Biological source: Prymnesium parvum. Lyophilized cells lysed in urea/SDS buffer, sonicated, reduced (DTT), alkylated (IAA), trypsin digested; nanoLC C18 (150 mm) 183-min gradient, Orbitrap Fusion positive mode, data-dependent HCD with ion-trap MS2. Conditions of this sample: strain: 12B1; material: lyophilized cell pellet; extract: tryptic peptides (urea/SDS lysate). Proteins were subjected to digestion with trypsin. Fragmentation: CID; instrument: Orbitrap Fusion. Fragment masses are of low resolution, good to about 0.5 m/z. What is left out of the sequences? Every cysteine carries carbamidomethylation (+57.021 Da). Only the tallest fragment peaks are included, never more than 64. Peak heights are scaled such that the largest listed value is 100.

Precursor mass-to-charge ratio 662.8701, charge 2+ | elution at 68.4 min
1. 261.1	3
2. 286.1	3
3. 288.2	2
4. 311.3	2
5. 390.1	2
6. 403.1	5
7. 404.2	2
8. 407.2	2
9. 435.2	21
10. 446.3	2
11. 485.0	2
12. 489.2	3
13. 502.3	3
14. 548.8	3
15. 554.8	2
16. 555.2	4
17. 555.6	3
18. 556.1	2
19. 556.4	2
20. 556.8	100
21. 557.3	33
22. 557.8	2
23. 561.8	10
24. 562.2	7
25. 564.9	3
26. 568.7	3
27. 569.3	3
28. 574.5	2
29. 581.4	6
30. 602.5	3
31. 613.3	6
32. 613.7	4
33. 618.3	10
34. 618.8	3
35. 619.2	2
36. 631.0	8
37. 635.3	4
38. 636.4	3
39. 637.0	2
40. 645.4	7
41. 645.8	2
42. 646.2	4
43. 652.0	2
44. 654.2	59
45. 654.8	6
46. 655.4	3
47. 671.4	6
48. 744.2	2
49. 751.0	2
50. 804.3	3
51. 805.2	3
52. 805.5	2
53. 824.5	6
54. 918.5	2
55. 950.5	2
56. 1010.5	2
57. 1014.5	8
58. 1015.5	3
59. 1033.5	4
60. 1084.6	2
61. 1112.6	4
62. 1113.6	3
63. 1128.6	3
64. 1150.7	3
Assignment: LVPACLPAQVTR 98%
PTMs: only the fixed ones
Bond coverage: 5 of 11
From protein: Dynamin GTPase (AB1Y20_021226, A0AB34JKX7)
Species: Prymnesium parvum
Explained peaks: 556.8 y10 2+; 574.5 y5; 654.2 precursor-H2O 2+; 671.4 y6; 950.5 b9; 1112.6 y10; 1113.6 y10 13C; 1150.7 b11